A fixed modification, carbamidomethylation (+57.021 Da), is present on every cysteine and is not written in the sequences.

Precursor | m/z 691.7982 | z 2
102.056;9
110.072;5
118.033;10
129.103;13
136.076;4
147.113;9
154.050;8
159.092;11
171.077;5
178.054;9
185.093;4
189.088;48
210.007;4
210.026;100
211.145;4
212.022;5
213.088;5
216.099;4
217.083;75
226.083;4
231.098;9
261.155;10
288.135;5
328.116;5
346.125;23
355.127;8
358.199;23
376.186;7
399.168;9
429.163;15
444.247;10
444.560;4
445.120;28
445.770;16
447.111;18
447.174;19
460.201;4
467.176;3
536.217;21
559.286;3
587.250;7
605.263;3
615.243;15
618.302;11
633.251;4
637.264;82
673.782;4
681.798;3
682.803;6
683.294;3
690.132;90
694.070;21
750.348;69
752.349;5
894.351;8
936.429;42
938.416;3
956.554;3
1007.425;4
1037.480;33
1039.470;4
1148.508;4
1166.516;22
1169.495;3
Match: SEETWITCDNK (0.99)
Calculated mass: 1381.5820 Da
Explained intensity: 56%
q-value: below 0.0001
From protein: Scavenger receptor cysteine-rich type 1 protein M130 (CD163, Q86VB7)
Position in protein: 918-928
Neutral mass: 1381.582 Da
Order not fixed by the main ion series: S1-E2
Assigned peaks:
y1	147.113
y2	261.155
y3	376.186
y4	536.217
y5	637.264
y6	750.348
y7	936.429
y8	1037.480
y9	1166.516
b2	217.083
b3	346.125
b4	447.174
b5	633.251
b8	1007.425
y1-H2O	129.103
y7-NH3++	460.201
y9-H2O	1148.508
b3-H2O	328.116
b4-H2O	429.163
b5-H2O	615.243
a2	189.088
a5	605.263
precursor-H2O++	682.803
precursor-NH3++	683.294
int. ET-H2O	213.088
int. ET	231.098
int. TW	288.135
imm. E	102.056
imm. W	159.092

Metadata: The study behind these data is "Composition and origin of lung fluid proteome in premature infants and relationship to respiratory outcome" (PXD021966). Sample origin: Homo sapiens. Global proteomics of tracheal aspirate and plasma from intubated extremely premature infants with lung injury, to find the composition and origin of lung fluid proteins and candidate biomarkers of later respiratory outcome. This deposit contains tracheal aspirate and plasma runs from different infants. Sample conditions: material: tracheal aspirate; clinical group: intubated premature infant with lung injury. Protein digestion was performed with trypsin. Spectra were recorded on Q Exactive using HCD fragmentation.